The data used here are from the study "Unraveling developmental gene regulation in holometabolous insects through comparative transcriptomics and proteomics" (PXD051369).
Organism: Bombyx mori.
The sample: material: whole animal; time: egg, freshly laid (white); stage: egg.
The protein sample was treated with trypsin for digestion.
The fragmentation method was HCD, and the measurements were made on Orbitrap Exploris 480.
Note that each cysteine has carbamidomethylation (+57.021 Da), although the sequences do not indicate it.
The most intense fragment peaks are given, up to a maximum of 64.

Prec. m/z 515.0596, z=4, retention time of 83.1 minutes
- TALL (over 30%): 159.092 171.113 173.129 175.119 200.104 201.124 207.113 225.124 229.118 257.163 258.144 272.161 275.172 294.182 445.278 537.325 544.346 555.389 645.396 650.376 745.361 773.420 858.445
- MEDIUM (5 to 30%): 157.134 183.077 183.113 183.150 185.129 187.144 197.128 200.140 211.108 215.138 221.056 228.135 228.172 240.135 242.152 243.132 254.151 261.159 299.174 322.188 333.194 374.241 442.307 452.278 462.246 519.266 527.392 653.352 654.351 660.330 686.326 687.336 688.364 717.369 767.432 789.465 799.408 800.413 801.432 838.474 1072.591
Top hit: KVTLIPGHGIGPEITVAVQK
ID confidence: confident, 99%
Molecular formula: C94H161N25O26 | Mass error: +2.3 ppm | Cleavages seen: 11 of 19 | Measured neutral mass: 2056.209 Da
What each peak is:
445.278 y4
645.396 y6
258.144 y2-17
544.346 y5
650.376 b13^2+
537.325 b11^2+
555.389 b5
275.172 y2
272.161 int(TVA)
257.163 y2-18
228.135 int(GIG)
374.241 y3
519.266 int(PGHGIG)
452.278 b9^2+
442.307 b4
462.246 int(PGHGI)
299.174 int(AVQ)
527.392 a5
254.151 int(TVA-18)
228.172 b2